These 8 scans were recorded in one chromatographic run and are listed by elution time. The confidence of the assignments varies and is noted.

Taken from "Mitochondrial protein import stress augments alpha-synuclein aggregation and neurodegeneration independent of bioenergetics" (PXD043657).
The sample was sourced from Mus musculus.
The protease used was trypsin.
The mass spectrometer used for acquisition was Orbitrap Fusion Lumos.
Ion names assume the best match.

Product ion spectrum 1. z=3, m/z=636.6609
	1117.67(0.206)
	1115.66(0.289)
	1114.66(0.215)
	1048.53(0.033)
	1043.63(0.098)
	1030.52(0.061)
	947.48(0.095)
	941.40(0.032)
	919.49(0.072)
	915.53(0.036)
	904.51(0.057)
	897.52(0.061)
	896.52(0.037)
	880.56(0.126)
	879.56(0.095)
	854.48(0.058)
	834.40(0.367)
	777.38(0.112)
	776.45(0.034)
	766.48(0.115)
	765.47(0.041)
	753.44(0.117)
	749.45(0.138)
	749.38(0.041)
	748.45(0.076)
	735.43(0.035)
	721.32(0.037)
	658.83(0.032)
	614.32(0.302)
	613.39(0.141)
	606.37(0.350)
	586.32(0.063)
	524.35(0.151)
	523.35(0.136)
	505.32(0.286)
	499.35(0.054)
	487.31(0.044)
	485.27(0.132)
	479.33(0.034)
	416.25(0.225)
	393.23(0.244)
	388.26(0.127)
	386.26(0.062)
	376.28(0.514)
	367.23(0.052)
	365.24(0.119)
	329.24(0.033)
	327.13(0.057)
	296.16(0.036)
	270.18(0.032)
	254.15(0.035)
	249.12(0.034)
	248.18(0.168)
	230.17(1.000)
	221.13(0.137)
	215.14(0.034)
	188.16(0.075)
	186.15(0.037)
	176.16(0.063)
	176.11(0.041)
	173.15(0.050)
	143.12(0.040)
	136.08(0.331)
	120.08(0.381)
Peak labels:
- y1+, 376.28
- y2+, 505.32
- y3+, 606.37
- y4+, 753.44
- y5+, 854.48
- b3+, 721.32
- b5+, 941.40
- y2-H2O+, 487.31
- y4-H2O+, 735.43
- Imm-F, 120.08
- Imm-Y, 136.08
- tag ion, 230.17
Sequence: [TMT6plex]-W[Oxidation]C[Carbamidomethyl]EYGLTFTEK[TMT6plex], probability 0.25

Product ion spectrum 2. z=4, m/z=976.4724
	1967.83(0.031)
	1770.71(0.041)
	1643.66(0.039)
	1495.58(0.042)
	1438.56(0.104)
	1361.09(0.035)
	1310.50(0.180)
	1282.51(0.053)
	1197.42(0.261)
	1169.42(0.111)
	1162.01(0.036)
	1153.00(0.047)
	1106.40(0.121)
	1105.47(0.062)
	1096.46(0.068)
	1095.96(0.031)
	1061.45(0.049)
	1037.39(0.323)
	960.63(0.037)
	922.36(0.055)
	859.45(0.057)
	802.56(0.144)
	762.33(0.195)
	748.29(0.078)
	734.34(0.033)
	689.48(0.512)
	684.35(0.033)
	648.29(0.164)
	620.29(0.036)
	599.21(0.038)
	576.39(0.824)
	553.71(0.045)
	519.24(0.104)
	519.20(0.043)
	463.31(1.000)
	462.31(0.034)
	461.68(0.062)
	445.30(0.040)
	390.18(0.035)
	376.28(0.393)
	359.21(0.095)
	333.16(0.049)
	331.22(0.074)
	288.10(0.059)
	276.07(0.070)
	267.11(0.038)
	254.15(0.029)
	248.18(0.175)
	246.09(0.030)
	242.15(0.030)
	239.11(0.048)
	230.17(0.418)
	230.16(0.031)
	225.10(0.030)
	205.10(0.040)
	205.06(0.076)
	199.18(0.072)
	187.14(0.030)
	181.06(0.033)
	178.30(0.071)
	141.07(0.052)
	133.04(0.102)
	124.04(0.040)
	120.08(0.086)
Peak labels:
- y1+, 376.28
- y2+, 463.31
- y3+, 576.39
- y4+, 689.48
- y5+, 802.56
- y7+, 960.63
- b1+, 359.21
- b2+, 519.24
- b3+, 648.29
- b4+, 762.33
- b5+, 922.36
- b6+, 1037.39
- b7+, 1197.42
- b8+, 1310.50
- b9+, 1438.56
- b10+, 1495.58
- b12+, 1770.71
- b15++, 1061.45
- y2-H2O+, 445.30
- b16-H2O++, 1095.96
- b16-NH3++, 1096.46
- b17-NH3++, 1153.00
- b23-NH3++, 1361.09
- a1+, 331.22
- a3+, 620.29
- a4+, 734.34
- a7+, 1169.42
- a8+, 1282.51
- int GM[Oxidation], 205.06
- int GF, 205.10
- int HS, 225.10
- int TH, 239.11
- int LQ, 242.15
- int C[Carbamidomethyl]D, 276.07
- int QGF, 333.16
- Imm-F, 120.08
- Imm-C(cam), 133.04
- tag ion, 230.17
Sequence: [TMT6plex]-EC[Carbamidomethyl]ENC[Carbamidomethyl]DC[Carbamidomethyl]LQGFQLTHSLGGGTGSGM[Oxidation]GTLLISK[TMT6plex] isolated at M+1, probability 0.85
Intensity explained: 81%
Protein match: Tubulin beta-3 chain (Tubb3, Q9ERD7)
Protein positions: 123-154
Species: Mus musculus

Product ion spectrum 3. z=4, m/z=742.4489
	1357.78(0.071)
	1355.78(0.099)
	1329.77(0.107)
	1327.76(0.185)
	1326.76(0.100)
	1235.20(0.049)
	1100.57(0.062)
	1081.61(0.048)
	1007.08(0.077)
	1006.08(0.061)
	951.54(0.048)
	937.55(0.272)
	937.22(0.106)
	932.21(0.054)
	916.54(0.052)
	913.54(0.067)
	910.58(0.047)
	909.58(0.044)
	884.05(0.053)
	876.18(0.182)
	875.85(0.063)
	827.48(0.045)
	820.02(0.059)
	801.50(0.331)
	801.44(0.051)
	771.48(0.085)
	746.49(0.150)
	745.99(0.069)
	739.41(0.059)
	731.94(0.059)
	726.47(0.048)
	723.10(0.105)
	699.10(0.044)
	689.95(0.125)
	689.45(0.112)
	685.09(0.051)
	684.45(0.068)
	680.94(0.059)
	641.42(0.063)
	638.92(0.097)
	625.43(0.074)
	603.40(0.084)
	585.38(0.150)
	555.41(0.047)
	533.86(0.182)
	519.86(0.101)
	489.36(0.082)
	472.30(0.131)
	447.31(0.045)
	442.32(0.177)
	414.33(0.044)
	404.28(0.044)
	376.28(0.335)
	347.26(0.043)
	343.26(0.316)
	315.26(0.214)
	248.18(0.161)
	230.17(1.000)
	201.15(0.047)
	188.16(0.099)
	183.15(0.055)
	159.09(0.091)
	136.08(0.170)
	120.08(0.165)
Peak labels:
- y1+, 376.28
- y2+, 489.36
- y3+, 603.40
- y5+, 801.50
- y6+, 916.54
- b1+, 343.26
- b2+, 442.32
- b3+, 555.41
- b6++, 533.86
- b8++, 638.92
- b9++, 689.45
- b10++, 745.99
- a1+, 315.26
- a2+, 414.33
- int GK[TMT6plex]PI, 625.43
- Imm-F, 120.08
- tag ion, 230.17
- b9++ M+1, 689.95
Sequence: [TMT6plex]-LVIN[Ammonia-loss]GK[TMT6plex]PITIFQERDPTNIK[TMT6plex], probability 0.70

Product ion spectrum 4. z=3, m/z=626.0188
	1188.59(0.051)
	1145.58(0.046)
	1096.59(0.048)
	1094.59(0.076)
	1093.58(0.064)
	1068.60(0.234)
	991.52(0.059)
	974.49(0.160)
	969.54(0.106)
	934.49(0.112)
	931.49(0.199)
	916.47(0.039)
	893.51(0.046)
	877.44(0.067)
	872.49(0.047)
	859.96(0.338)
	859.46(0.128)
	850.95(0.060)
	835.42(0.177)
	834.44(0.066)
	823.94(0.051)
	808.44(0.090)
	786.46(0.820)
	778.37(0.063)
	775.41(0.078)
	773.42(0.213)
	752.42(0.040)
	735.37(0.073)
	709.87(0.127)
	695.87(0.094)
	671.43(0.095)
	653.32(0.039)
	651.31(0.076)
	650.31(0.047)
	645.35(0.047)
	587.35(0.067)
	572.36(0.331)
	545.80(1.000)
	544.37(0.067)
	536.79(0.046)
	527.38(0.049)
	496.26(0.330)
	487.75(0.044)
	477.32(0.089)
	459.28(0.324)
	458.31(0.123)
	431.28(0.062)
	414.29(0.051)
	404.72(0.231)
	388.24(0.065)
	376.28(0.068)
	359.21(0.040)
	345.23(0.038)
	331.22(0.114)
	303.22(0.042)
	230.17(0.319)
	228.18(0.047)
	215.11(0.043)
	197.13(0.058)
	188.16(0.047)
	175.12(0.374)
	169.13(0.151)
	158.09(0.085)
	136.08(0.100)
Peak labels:
- y1+, 175.12
- y3+, 345.23
- y4+, 458.31
- y5+, 587.35
- y7+, 773.42
- y8+, 872.49
- y9+, 969.54
- y10+, 1068.60
- b1+, 331.22
- b2+, 388.24
- b3+, 459.28
- b4+, 572.36
- b5+, 671.43
- b6+, 808.44
- y1-NH3+, 158.09
- y2-NH3+, 215.11
- y11-NH3+, 1188.59
- a1+, 303.22
- a3+, 431.28
- a4+, 544.37
- tag ion, 230.17
Sequence: [TMT6plex]-TGAIVDVPVGEELLGR and a sodium ion in place of a proton (+21.982 Da), position not fixed by the fragments, probability 0.90
Protein match: ATP synthase F(1) complex subunit alpha, mitochondrial (Atp5f1a, Q03265)
Protein positions: 134-149
Species: Mus musculus

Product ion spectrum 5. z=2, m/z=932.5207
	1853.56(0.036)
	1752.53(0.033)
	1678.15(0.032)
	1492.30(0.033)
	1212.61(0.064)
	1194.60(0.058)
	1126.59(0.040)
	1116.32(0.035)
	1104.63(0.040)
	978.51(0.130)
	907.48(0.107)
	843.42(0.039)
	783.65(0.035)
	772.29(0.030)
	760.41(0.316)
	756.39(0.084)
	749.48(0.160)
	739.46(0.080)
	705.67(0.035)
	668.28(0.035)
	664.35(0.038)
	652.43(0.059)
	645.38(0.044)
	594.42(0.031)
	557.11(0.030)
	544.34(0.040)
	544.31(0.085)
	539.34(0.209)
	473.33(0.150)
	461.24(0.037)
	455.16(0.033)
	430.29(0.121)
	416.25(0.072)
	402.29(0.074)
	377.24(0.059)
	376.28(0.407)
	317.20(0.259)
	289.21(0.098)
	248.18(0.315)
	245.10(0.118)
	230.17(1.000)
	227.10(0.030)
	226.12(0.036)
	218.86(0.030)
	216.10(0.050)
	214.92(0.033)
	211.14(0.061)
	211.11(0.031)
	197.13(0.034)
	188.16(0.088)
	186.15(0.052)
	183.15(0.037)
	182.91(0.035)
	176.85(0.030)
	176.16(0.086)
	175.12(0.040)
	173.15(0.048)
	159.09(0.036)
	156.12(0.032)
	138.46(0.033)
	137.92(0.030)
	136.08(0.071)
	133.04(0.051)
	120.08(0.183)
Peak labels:
- y1+, 376.28
- y2+, 539.34
- y3+, 652.43
- y4+, 739.46
- y7+, 1104.63
- b1+, 317.20
- b2+, 430.29
- b3+, 544.34
- b4+, 645.38
- b5+, 760.41
- b6+, 907.48
- b7+, 978.51
- b9+, 1212.61
- y7-NH3++, 544.31
- b9-H2O+, 1194.60
- a1+, 289.21
- a2+, 402.29
- int NT, 216.10
- Imm-F, 120.08
- Imm-Y, 136.08
- tag ion, 230.17
Sequence: [TMT6plex]-SINTDFAFSLYK[TMT6plex], probability 0.99
Intensity explained: 60%

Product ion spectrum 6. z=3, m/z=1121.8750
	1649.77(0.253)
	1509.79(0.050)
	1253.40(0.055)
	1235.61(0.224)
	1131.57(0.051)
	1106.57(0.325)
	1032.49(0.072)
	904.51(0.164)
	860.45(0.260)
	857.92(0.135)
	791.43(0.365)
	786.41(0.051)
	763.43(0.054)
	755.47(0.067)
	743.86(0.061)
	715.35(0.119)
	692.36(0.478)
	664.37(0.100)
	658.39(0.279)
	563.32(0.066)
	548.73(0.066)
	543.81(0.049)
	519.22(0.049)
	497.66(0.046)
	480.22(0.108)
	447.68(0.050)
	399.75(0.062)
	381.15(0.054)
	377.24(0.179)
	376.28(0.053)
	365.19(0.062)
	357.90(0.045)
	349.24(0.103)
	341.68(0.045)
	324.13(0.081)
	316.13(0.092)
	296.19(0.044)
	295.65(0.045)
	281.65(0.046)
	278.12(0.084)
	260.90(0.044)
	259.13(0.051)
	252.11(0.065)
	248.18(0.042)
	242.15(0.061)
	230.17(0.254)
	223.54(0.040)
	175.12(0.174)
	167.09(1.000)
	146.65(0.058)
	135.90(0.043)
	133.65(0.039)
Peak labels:
- y1+, 175.12
- y5+, 658.39
- y7+, 860.45
- y9+, 1032.49
- y10+, 1131.57
- y15+, 1649.77
- b1+, 377.24
- b2+, 563.32
- b3+, 692.36
- b4+, 791.43
- b5+, 904.51
- b7+, 1106.57
- b8+, 1235.61
- b9++, 715.35
- b10++, 743.86
- b12++, 857.92
- a1+, 349.24
- a3+, 664.37
- a4+, 763.43
- int LQ, 242.15
- int H[Carbamidomethyl]G, 252.11
- int WE, 316.13
- int EH[Carbamidomethyl], 324.13
- int H[Carbamidomethyl]GI, 365.19
- int EH[Carbamidomethyl]G, 381.15
- int H[Carbamidomethyl]GID, 480.22
- int PSGNY, 519.22
- tag ion, 230.17
Sequence: [TMT6plex]-FWEVISDEH[Carbamidomethyl]GIDPSGNYVGDSDLQLER, probability 0.75

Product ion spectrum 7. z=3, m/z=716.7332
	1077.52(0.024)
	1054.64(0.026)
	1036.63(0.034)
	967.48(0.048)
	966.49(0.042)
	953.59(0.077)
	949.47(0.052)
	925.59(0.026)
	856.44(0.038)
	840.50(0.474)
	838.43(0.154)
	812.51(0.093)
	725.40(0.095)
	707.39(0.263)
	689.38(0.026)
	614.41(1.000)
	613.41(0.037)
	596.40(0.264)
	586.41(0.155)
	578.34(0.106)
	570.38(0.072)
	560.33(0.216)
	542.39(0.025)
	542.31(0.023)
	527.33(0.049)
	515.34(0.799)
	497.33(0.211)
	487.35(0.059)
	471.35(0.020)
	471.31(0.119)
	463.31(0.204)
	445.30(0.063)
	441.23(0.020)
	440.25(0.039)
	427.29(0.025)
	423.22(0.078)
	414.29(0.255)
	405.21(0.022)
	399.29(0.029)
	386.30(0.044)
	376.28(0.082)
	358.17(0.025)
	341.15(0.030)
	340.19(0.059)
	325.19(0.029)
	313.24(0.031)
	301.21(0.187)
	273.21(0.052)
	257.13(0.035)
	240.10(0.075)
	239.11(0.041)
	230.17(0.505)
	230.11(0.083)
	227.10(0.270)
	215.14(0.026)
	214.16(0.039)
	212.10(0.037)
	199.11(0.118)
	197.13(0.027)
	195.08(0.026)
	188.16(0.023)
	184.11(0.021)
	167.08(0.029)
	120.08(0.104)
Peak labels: none made
Sequence: not identified

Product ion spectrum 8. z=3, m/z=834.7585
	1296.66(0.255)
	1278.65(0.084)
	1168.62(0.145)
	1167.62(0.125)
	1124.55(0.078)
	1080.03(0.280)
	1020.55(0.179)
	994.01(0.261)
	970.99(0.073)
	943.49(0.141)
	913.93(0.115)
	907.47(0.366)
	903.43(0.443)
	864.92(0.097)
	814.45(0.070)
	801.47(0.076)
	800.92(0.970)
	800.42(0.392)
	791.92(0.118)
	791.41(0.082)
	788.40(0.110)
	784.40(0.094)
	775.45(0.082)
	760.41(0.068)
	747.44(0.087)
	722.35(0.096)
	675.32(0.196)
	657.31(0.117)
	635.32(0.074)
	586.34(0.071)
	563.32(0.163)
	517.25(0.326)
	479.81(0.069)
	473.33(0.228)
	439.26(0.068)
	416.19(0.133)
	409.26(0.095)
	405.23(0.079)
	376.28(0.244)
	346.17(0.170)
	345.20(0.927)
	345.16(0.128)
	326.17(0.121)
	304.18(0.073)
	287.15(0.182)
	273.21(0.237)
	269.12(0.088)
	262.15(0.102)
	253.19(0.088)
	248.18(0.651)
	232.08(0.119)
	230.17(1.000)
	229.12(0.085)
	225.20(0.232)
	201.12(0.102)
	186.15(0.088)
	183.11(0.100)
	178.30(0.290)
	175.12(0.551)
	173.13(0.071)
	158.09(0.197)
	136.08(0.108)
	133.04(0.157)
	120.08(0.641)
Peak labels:
- y1+, 175.12
- y2+, 262.15
- y5+, 563.32
- y7+, 747.44
- y8+, 907.47
- y9+, 1020.55
- y10+, 1167.62
- y11+, 1296.66
- y13++, 800.42
- b1+, 345.20
- b3+, 517.25
- b5+, 675.32
- b6+, 788.40
- b7+, 903.43
- b14++, 913.93
- y1-NH3+, 158.09
- y3-NH3+, 346.17
- y11-H2O+, 1278.65
- y13-H2O++, 791.41
- b5-H2O+, 657.31
- a6+, 760.41
- int LS-CO, 173.13
- int LS-H2O, 183.11
- int LS, 201.12
- int ID, 229.12
- int C[Carbamidomethyl]A, 232.08
- int FR, 304.18
- int IC[Carbamidomethyl]A, 345.16
- Imm-F, 120.08
- Imm-C(cam), 133.04
- tag ion, 230.17
- y13-H2O++ M+1, 791.92
- y10+ M+1, 1168.62
Sequence: [TMT6plex]-N[Deamidated]GDGTIDFREFIC[Carbamidomethyl]ALSITSR, probability 0.98
Intensity explained: 59%
Protein match: Visinin-like protein 1 (Vsnl1, P62761)
Protein positions: 75-94
Species: Mus musculus